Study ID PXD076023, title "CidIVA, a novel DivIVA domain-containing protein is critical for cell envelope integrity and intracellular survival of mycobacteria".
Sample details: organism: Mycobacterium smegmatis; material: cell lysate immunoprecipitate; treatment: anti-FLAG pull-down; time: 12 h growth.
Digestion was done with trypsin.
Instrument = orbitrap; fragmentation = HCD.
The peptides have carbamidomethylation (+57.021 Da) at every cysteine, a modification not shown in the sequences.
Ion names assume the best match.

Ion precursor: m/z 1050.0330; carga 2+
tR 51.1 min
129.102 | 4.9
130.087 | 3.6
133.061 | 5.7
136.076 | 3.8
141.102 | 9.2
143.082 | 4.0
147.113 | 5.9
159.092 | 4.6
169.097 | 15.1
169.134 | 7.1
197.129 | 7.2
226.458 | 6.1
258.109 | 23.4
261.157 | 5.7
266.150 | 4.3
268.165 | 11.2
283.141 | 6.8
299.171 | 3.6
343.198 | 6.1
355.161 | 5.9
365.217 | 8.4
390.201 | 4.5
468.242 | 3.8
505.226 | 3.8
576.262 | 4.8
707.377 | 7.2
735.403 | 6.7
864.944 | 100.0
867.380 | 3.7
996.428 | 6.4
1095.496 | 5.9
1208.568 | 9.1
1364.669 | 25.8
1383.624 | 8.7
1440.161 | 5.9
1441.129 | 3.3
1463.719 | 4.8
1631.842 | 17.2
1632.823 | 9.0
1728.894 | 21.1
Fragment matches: 147.11: y1, 505.23: y5, 576.26: y6, 867.38: y8, 996.43: y9, 1095.50: y10, 1208.57: y11, 1364.67: y13, 1631.84: y16, 1728.89: y17, 864.94: y17 2+, 143.08: b2, 258.11: b3, 468.24: b5, 735.40: b8, 129.10: y1-H2O, 130.09: y1-NH3, 141.10: int. PA-CO, 169.10: int. PA, 266.15: int. PPA, 268.17: int. PAV, 365.22: int. PPAV, 136.08: immonium Y
Top hit: AADLPPAVGVLVEYQAGDADK
Confidence in the match: 0.98
PTMs: none | Elemental formula: C93H147N23O32 | Theoretical neutral mass: 2098.0582 Da | Bonds covered: 12 of 20 | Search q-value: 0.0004 | Order taken from the database: P6-V8, G9-V10, Y14-Q15, G17-D20